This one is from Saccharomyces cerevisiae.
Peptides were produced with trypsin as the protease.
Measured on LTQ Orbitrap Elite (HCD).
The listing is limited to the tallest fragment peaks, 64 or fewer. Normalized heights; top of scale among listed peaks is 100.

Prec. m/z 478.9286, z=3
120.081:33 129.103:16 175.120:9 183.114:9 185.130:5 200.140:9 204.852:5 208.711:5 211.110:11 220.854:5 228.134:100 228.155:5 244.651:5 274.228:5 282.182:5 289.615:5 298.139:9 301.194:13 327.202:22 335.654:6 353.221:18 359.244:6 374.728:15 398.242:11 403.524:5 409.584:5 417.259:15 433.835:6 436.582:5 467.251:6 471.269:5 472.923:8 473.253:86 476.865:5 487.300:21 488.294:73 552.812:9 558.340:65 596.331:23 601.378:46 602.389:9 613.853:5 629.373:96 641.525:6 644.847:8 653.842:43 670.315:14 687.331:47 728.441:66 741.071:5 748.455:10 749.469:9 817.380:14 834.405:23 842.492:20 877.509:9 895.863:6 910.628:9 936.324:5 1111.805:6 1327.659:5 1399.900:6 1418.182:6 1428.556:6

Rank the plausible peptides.
KDSINEFLANKR
ID confidence: 99%
Also possible: none

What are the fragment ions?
{"IN internal": 228.134, "precursor-NH3+++": 473.253, "y4": 488.294, "b6": 687.331, "y5": 601.378, "y11++": 653.842, "imm F": 120.081, "b7": 834.405, "y10++": 596.331, "y3": 417.259, "y6++": 374.728, "b6-NH3": 670.315, "b7-NH3": 817.380, "y5++": 301.194, "y6": 748.455, "y1": 175.120, "IN-CO internal": 200.140, "y9++": 552.812, "y11-H2O++": 644.847, "precursor-H2O+++": 472.923, "b6-NH3++": 335.654, "y4-NH3": 471.269, "y4++": 244.651, "LA internal": 185.130}

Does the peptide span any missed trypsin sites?
2, C-terminal to K1 and K11.